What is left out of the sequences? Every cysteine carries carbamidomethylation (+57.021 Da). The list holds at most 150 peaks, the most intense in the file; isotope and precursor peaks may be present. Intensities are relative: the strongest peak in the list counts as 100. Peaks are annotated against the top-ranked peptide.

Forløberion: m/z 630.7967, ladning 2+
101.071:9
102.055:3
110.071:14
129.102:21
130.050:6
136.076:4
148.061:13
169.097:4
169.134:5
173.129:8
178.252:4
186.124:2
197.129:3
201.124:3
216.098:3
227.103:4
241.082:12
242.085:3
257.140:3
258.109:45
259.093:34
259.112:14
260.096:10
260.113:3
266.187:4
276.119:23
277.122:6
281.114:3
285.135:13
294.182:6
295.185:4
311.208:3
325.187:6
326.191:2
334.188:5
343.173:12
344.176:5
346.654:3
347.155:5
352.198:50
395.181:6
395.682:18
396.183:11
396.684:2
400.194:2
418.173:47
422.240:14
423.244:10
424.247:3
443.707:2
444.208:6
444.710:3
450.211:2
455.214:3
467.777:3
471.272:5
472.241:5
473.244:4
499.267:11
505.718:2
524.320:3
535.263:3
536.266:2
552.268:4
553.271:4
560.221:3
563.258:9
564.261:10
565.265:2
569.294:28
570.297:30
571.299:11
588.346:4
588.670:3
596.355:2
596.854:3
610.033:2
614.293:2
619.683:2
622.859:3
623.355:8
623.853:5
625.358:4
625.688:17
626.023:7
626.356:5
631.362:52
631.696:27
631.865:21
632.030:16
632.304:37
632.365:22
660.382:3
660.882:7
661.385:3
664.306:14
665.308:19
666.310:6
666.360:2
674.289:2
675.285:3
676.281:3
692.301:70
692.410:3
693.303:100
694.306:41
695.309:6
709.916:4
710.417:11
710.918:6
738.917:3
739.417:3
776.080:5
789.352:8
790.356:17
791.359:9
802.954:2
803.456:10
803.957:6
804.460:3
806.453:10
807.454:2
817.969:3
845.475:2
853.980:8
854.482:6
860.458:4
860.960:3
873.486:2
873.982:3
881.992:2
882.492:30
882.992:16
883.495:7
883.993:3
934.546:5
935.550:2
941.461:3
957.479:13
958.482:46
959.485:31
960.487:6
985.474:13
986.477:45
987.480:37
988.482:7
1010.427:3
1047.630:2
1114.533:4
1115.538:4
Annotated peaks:
  148.061 y1+
  276.119 y2+
  472.241 y4+
  569.294 y5+
  343.173 b3+
  400.194 b4+
  563.258 b5+
  692.301 b6+
  346.654 b6++
  789.352 b7+
  395.181 b7++
  443.707 b8++
  985.474 b9+
  130.050 y1-H2O+
  258.109 y2-H2O+
  259.093 y2-NH3+
  455.214 y4-NH3+
  552.268 y5-NH3+
  674.289 b6-H2O+
  535.263 a5+
  664.306 a6+
  957.479 a9+
  294.182 internal PPV
  325.187 internal PVQ
  422.240 internal PPVQ
  101.071 immonium Q
  102.055 immonium E
  136.076 immonium Y
  259.112 y2-H2O+ isotope
  260.096 y2-NH3+ isotope
  260.113 y2-H2O+ 2nd isotope
  277.122 y2+ isotope
  326.191 internal PVQ isotope
  344.176 b3+ isotope
Leading candidate: RADGYEPPVQE
Probability correct: 0.99
Not ruled out: none in contention
Molecular formula: C54H81N15O20; Theoretical neutral mass: 1259.5782 Da; Matched intensity: 25%; Source protein: Small ribosomal subunit protein eS1 (RPS3A, P61247); Residues: 252-262; Neutral mass: 1259.579 Da; Residues whose order the peaks leave open: R1-D3

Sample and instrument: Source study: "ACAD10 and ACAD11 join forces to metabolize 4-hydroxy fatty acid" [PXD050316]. The sample analysed here came from Homo sapiens. The study examines how ACAD10 and ACAD11 metabolize 4-hydroxy fatty acids and how ACAD10 is internally cleaved during maturation. This dataset contains proteomic analysis of HA-tagged ACAD10 pulled down from HepG2 cells, used to map the internal cleavage site of ACAD10 by searching with trypsin or GluC (semi-specific) digestion settings. Sample conditions: material: cell lysate affinity pull-down; extract: anti-HA pull-down. The proteins had been digested by Glu-C. Instrument: Orbitrap Fusion Lumos (fragmentation by HCD).